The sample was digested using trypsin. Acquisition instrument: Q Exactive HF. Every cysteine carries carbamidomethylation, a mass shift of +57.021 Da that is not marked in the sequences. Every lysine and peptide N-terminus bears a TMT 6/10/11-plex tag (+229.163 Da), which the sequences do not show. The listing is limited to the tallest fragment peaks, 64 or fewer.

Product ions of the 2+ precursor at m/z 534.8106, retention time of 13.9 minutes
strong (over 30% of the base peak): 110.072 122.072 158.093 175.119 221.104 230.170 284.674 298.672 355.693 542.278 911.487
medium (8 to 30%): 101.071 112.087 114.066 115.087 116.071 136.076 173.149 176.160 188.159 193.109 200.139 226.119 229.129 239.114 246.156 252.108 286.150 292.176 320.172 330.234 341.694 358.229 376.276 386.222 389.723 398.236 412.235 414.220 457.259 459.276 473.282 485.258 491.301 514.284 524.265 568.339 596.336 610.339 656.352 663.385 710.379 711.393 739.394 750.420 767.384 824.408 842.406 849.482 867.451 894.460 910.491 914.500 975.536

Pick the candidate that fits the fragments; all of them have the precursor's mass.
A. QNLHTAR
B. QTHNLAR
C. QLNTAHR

QTHNLAR, listed as B.

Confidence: high
Peak labels: 101.071 is Q immonium, 110.072 is H immonium, 112.087 is R-NH3 immonium, 158.093 is y1-NH3, 175.119 is y1, 229.129 is y2-NH3, 230.170 is whole tag, 246.156 is y2, 330.234 is a1, 355.693 is b4^2+, 358.229 is b1, 412.235 is b5^2+, 459.276 is b2, 473.282 is y4, 568.339 is a3, 596.336 is b3, 610.339 is y5, 710.379 is b4, 711.393 is y6